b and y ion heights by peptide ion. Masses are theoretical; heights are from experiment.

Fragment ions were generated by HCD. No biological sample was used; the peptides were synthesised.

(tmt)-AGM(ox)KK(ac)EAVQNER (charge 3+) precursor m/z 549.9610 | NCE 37
175.119	29	y1
304.162	9	y2
317.183	4	b4++
358.229	6	b2
402.236	9	b5++
418.204	16	y3
466.757	14	b6++
502.276	13	b7++
505.264	11	b3
546.263	56	y4
551.810	4	b8++
572.309	3	y9++
633.359	6	b4
645.331	54	y5
716.369	100	y6
845.411	89	y7
1015.517	11	y8

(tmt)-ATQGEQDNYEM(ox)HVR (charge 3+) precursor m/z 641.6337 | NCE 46
175.119	74	y1
206.127	10	y3++
274.187	36	y2
301.207	73	b1
402.255	91	b2
411.246	39	y3
530.314	85	b3
558.282	7	y4
587.335	100	b4
687.324	7	y5
697.294	2	y11++
716.378	54	b5
844.436	7	b6
850.388	3	y6
959.463	14	b7
964.431	2	y7
1073.506	5	b8
1236.569	1	b9

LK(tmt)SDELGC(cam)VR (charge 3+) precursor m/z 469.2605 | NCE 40
175.119	50	y1
236.178	2	b2++
274.187	12	y2
337.208	2	b4++
434.218	10	y3
471.349	34	b2
491.239	100	y4
558.381	5	b3
604.324	52	y5
616.331	1	b9++
646.845	8	y9++
673.408	25	b4
733.366	28	y6
802.451	9	b5
848.393	7	y7
935.425	10	y8

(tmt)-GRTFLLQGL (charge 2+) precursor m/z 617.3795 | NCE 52
132.102	100	y1
189.123	48	y2
287.192	38	b1
317.182	5	y3
346.208	67	b4++
402.750	27	b5++
443.293	25	b2
459.292	5	b6++
544.340	12	b3
690.419	8	y6
691.409	35	b4
804.493	15	b5
917.577	2	b6

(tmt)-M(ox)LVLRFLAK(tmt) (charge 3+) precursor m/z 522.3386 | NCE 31
376.276	43	y1
377.206	7	b1
429.775	50	b5++
447.313	100	y2
488.829	7	y6++
490.290	14	b2
503.309	14	b6++
538.363	14	y7++
560.397	36	y3
589.358	21	b3
594.905	29	y8++
707.465	57	y4

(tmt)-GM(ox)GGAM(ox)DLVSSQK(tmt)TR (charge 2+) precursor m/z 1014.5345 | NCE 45
175.119	65	y1
276.167	15	y2
287.192	75	b1
434.227	4	b2
548.270	5	b4
574.353	11	y8++
619.307	3	b5
631.867	4	y9++
633.424	11	y3
761.483	27	y4
848.515	35	y5
935.547	30	y6
1034.616	23	y7
1147.700	100	y8
1262.727	25	y9

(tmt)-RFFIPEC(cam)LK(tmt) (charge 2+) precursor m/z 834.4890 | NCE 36
376.276	100	y1
386.271	26	b1
489.360	22	y2
590.313	8	b7++
649.390	22	y3
680.408	10	b3
793.492	21	b4
875.486	80	y5
1019.588	13	b6
1135.638	11	y7
1282.707	16	y8

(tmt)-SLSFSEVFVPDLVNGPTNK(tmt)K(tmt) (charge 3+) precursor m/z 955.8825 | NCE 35
317.202	16	b1
376.276	41	y1
430.286	16	b2
517.318	16	b3
523.342	12	y5++
551.853	44	y6++
608.874	19	y7++
658.409	12	y8++
664.387	22	b4
714.951	16	y9++
733.534	6	y2
751.419	12	b5
820.990	44	y11++
847.577	6	y3
880.461	100	b6
944.059	3	y13++
979.530	84	b7
1045.677	16	y5
1102.698	38	y6
1126.598	78	b8
1216.741	41	y7
1225.667	59	b9
1315.810	9	y8
1428.894	9	y9
1437.746	9	b11
1543.921	6	y10
1640.974	38	y11

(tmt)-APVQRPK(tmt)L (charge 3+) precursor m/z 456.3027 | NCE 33
132.102	3	y1
293.710	37	y3++
301.207	84	b1
371.760	7	y4++
391.248	100	b5++
398.260	7	b2
435.790	3	y5++
489.360	6	y2
497.328	37	b3
533.850	37	y7++
586.413	48	y3
625.387	7	b4

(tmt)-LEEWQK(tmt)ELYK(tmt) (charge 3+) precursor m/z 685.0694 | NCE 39
343.254	64	b1
376.276	100	y1
472.297	76	b2
539.339	82	y2
569.865	32	y5++
601.339	79	b3
633.895	25	y6++
636.871	37	b6++
652.423	58	y3
701.393	89	b7++
726.934	52	y7++
757.935	37	b8++
781.466	47	y4
787.419	24	b4
791.456	41	y8++
839.466	19	b9++
855.977	44	y9++
915.477	28	b5
1138.724	7	y5

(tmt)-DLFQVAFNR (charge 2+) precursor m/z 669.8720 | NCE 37
175.119	31	y1
289.162	6	y2
345.197	50	b1
436.230	6	y3
458.281	30	b2
507.267	14	y4
605.350	46	b3
606.336	18	y5
733.408	100	b4
734.394	38	y6
832.477	44	b5
881.463	30	y7
903.514	48	b6
994.547	68	y8
1050.582	10	b7
1164.625	16	b8

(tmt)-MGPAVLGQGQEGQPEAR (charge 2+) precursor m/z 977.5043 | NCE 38
175.119	48	y1
246.156	84	y2
361.211	100	b1
375.199	2	y3
418.232	69	b2
472.251	48	y4
515.285	8	b3
586.322	70	b4
600.310	5	y5
657.331	32	y6
685.390	67	b5
786.374	8	y7
798.474	31	b6
855.496	11	b7
914.433	4	y8
971.454	16	y9
983.555	12	b8
1040.576	5	b9
1099.513	5	y10
1156.534	33	y11
1168.635	6	b10
1269.618	28	y12
1297.677	5	b11
1354.699	4	b12
1368.687	9	y13
1439.724	4	y14
1482.757	6	b13
1536.776	9	y15
1593.798	16	y16
1779.890	2	b16

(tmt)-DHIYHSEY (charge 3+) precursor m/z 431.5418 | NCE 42
182.081	16	y1
241.632	8	b2++
298.174	4	b3++
345.197	66	b1
379.705	1	b4++
482.256	100	b2
595.340	37	b3
758.403	14	b4